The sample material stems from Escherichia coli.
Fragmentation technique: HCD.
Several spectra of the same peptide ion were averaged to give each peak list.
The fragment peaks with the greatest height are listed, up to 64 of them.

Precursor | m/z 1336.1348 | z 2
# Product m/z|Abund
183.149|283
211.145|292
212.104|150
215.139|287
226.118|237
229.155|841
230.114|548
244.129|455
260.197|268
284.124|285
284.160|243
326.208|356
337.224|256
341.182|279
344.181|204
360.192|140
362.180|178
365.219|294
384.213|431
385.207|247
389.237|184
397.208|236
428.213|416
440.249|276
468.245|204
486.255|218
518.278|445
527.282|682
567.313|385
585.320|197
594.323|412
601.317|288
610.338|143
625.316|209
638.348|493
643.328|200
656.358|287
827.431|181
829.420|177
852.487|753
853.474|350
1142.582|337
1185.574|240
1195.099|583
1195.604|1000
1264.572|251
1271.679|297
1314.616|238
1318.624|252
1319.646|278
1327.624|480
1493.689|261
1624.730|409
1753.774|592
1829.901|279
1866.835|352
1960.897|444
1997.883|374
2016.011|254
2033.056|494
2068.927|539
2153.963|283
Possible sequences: {"TSITTVAMLEMTQAGREMSDEELK": "90%"}
Formula: C109H187N29O42S3 | Bonds covered: 11 of 23 | Protein: Uncharacterized protein YjaG (yjaG, P32680) | Species: Escherichia coli
Annotation: 1753.774 y15, 2068.927 y18, 1327.624 prec-NH3++, 518.278 y4, 1624.730 y14, 1997.883 y17, 1866.835 y16, 656.358 b7-H2O, 2153.963 b20, 260.197 y2, 1493.689 y13, 1264.572 y11, 385.207 b4-H2O, 284.160 b3-H2O, 1185.574 y21++, 486.255 b5-H2O, 585.320 b6-H2O, 389.237 y3